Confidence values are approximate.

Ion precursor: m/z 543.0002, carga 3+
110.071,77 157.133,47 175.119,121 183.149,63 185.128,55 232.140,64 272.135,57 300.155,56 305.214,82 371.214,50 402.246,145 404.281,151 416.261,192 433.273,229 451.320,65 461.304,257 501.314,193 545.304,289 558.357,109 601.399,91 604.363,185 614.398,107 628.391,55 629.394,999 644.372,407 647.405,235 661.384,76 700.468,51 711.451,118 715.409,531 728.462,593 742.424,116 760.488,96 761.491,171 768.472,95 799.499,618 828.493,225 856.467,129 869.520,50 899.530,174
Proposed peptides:
* [TMTpro]-VGPAVALAVEALGR | 0.99
Modified residues: a TMTpro tag on the N-terminus; Theoretical neutral mass: 1625.9789 Da; Error: -0.1 ppm; Backbone bonds with an ion: 12 of 13; Protein: Atrial natriuretic peptide receptor 2 (Npr2, Q6VVW5); Protein's organism: Mus musculus; Stretches of unproven order: A11-L12
Fragment matches: 157.13 is internal AL-CO | 175.12 is y1 | 185.13 is internal AL | 232.14 is y2 | 300.16 is internal AVE | 305.21 is cleaved tag | 404.28 is b1 | 416.26 is y4 | 461.30 is b2 | 545.30 is y5 | 558.36 is b3 | 601.40 is a4 | 629.39 is b4 | 644.37 is y6 | 700.47 is a5 | 715.41 is y7 | 728.46 is b5 | 799.50 is b6 | 828.49 is y8 | 899.53 is y9

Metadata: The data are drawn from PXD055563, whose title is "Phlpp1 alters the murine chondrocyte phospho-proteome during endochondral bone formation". The sample analysed here came from Mus musculus. Sample details: material: chondrocytes; extract: total protein (unenriched); fraction: 05. Protease used: trypsin. MS used: Orbitrap Fusion Lumos.